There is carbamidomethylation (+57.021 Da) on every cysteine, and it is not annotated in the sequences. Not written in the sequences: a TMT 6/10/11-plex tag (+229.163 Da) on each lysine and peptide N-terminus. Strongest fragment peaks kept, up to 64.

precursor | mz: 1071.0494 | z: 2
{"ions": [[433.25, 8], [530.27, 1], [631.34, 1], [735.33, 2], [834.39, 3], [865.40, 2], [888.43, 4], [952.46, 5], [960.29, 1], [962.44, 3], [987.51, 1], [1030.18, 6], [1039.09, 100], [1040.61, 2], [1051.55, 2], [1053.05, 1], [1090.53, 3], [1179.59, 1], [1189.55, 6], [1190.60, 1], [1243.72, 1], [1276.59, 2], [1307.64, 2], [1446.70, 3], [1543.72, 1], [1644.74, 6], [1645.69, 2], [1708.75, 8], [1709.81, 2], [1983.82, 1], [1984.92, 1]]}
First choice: ASEW(+31.99)VQQVSGLM(+15.99)DGK - 0.85
Formula: C86[13C]8H151N21[15N]2O31S
Calculated mass: 2140.0876 Da
Error: -1.6 ppm
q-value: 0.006
Protein match: Alanine--tRNA ligase, cytoplasmic (Aars1, Q8BGQ7)
Position in protein: 916-930
Organism: Mus musculus
Order taken from the database: A1-W4, G10-L11, M12-D13, G14-K15
Fragment annotation:
ion	m/z
y2	433.25
y6	865.40
y7	952.46
y8	1051.55
y9	1179.59
y10	1307.64
b4	735.33
b5	834.39
b6	962.44
b7	1090.53
b8	1189.55
b9	1276.59
b11	1446.70
b13	1708.75
y3-H2O	530.27
b8 isotope	1190.60
b13 isotope	1709.81

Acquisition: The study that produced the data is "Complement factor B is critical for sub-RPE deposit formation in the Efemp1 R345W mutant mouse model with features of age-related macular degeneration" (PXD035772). Species: Mus musculus. Peptides were generated by digestion with trypsin. Instrument and fragmentation method: Orbitrap Fusion Lumos, CID. Low-resolution MS/MS; allow 0.5 m/z on fragment masses.